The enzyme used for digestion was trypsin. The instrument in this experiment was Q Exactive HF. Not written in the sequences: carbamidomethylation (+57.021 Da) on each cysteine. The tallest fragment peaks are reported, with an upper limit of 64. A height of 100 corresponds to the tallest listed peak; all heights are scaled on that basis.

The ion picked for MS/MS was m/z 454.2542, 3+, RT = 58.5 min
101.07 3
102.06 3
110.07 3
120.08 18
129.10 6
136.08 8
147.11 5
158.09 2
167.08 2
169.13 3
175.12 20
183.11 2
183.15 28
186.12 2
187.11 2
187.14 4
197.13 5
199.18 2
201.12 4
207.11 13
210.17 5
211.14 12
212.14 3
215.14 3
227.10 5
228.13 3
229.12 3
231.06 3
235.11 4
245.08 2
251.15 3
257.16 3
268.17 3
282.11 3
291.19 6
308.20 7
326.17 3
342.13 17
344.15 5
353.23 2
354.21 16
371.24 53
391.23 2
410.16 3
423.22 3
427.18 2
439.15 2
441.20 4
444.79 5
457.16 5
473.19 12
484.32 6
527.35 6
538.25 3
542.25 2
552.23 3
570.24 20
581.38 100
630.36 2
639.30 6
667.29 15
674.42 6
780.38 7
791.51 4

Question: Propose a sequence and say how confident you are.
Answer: IDDEIPPPLPVR
Probability correct: 0.90
Alternative assignments: IDDEPIPPLPVR - 0.10
These differ by one swap of neighbours.

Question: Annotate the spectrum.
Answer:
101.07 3 ?
102.06 3 E immonium
110.07 3 ?
120.08 18 ?
129.10 6 ?
136.08 8 ?
147.11 5 ?
158.09 2 y1-NH3
167.08 2 ?
169.13 3 int PV-CO
175.12 20 y1
183.11 2 ?
183.15 28 int IP-CO
186.12 2 y3^2
187.11 2 ?
187.14 4 ?
197.13 5 int PV
199.18 2 ?
201.12 4 a2
207.11 13 ?
210.17 5 ?
211.14 12 int IP
212.14 3 ?
215.14 3 ?
227.10 5 ?
228.13 3 ?
229.12 3 b2
231.06 3 int DD
235.11 4 ?
245.08 2 int DE
251.15 3 ?
257.16 3 y2-NH3
268.17 3 ?
282.11 3 ?
291.19 6 y5^2
308.20 7 int IPP
326.17 3 ?
342.13 17 ?
344.15 5 b3
353.23 2 y3-H2O
354.21 16 y3-NH3
371.24 53 y3
391.23 2 ?
410.16 3 ?
423.22 3 ?
427.18 2 ?
439.15 2 ?
441.20 4 ?
444.79 5 y8^2
457.16 5 ?
473.19 12 b4
484.32 6 y4
527.35 6 ?
538.25 3 ?
542.25 2 ?
552.23 3 ?
570.24 20 ?
581.38 100 y5
630.36 2 ?
639.30 6 ?
667.29 15 ?
674.42 6 ?
780.38 7 b7
791.51 4 ?

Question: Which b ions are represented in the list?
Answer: b2, b3, b4 and b7.

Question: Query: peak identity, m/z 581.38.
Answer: It is y5 at m/z 581.38: the last 5 residues (PLPVR), charge 1+.